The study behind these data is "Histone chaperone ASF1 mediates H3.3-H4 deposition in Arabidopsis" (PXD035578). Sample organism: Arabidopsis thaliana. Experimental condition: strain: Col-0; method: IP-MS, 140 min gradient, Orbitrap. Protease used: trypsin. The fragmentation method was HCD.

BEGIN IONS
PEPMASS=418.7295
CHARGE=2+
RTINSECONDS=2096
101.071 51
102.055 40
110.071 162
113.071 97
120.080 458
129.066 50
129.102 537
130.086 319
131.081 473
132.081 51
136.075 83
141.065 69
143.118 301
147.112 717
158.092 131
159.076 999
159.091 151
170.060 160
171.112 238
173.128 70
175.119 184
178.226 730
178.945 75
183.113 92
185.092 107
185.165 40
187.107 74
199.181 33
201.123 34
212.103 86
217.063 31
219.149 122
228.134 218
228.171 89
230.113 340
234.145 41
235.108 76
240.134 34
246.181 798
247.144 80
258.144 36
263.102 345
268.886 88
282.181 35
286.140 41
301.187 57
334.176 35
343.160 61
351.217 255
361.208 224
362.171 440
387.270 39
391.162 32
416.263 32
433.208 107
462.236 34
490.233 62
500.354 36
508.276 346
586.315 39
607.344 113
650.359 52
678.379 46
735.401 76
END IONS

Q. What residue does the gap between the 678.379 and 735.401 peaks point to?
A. With a residue mass of 57.021, glycine (G) matches the gap of 57.022.

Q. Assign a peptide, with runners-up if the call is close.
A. TGAVFDVK [99%]

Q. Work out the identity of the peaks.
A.
147.112,y1
246.181,y2
361.208,y3
508.276,y4
607.344,y5
678.379,y6
735.401,y7
159.076,b2
230.113,b3
129.102,y1-H2O
130.086,y1-NH3
228.171,y2-H2O
141.065,b2-H2O
212.103,b3-H2O
131.081,a2
101.071,int GA-CO
129.066,int GA
143.118,int AV-CO
171.112,int AV
219.149,int VF-CO
228.134,int GAV
235.108,int FD-CO
247.144,int VF
263.102,int FD
362.171,int VFD
433.208,int AVFD
120.080,immonium F

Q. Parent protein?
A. DEAD-box ATP-dependent RNA helicase 7 (RH7, Q39189), residues 589 to 596 (other genes whose proteins hold it: 2).